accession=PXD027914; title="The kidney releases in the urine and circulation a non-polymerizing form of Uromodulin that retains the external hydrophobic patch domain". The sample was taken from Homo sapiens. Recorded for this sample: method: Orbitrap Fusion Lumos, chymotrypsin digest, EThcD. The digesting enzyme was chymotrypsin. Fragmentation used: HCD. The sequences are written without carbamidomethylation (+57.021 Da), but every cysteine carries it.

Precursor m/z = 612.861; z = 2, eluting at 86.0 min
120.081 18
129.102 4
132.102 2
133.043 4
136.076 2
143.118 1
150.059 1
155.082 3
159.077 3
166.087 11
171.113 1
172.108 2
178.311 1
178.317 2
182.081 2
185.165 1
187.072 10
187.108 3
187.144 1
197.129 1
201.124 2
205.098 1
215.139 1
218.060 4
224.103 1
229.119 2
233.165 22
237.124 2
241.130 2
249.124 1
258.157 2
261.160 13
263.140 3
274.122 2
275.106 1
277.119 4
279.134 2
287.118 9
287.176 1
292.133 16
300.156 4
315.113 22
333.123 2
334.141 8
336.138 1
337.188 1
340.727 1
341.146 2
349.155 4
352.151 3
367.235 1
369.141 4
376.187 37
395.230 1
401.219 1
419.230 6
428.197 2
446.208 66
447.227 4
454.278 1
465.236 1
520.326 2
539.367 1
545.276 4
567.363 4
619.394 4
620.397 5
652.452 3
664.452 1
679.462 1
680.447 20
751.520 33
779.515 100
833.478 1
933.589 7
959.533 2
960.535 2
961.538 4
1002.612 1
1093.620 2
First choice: TRPVILVPGCL - 99%
Modifications: only the fixed ones; Formula: C55H97N15O14S; Cleavages seen: 8 of 10; Organism: Homo sapiens; Neutral mass: 1223.707 Da; Termini: one end was not made by the enzyme; Residues whose order the peaks leave open: T1-R2, P3-V4
Marked peaks: y1+ at 132.10; Imm-C(cam) at 133.04; int PG at 155.08; int PV at 197.13; int GC at 218.06; b2-NH3+ at 241.13; b2+ at 258.16; y2-H2O+ at 274.12; y2+ at 292.13; int PGC at 315.11; b6++ at 340.73; y3+ at 349.16; int LVPG at 367.24; y4-H2O+ at 428.20; y4+ at 446.21; b4+ at 454.28; a5+ at 539.37; y5+ at 545.28; b5+ at 567.36; a6+ at 652.45; b6+ at 680.45; a7+ at 751.52; b7+ at 779.52; b9+ at 933.59; b10+ at 1093.62